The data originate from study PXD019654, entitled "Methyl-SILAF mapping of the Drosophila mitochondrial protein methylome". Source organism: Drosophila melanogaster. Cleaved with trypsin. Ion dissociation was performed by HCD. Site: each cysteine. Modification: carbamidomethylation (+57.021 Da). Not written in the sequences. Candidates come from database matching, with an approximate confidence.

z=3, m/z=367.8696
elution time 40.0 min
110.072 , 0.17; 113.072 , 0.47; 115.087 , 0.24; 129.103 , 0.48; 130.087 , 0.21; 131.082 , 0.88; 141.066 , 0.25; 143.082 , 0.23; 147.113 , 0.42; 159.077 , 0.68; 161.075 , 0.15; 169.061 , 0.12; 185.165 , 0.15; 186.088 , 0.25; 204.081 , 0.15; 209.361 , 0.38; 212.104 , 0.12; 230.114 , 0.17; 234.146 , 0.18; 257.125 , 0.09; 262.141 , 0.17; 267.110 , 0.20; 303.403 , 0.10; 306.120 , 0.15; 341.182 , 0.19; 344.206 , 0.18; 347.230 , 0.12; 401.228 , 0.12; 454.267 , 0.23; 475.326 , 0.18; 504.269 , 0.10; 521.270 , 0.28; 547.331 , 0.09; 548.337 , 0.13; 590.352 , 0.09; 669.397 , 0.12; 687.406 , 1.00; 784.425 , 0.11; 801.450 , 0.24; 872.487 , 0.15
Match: ASAANPDKISK - near certain
PTMs: none | Elemental formula: C46H80N14O17 | Monoisotopic mass: 1100.5826 Da | Error: +4.0 ppm | Bonds covered: 9 of 10 | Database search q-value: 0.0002 | Protein match: Succinate dehydrogenase [ubiquinone] flavoprotein subunit, mitochondrial (SdhA, Q94523) | Peptide ends: one end was not made by the enzyme
Annotated peaks:
- AA-CO internal, 115.087
- y(1)-H2O+, 129.103
- y(1)-NH3+, 130.087
- a(2)+, 131.082
- b(2)-H2O+, 141.066
- AA internal, 143.082
- y(1)+, 147.113
- b(2)+, 159.077
- AN internal, 186.088
- b(3)-H2O+, 212.104
- b(3)+, 230.114
- y(2)+, 234.146
- AAN internal, 257.125
- PDK internal, 341.182
- y(6)++, 344.206
- y(3)+, 347.230
- y(7)++, 401.228
- PDKI internal, 454.267
- y(4)+, 475.326
- y(5)+, 590.352
- y(6)-H2O+, 669.397
- y(6)+, 687.406
- y(7)-NH3+, 784.425
- y(7)+, 801.450
- y(8)+, 872.487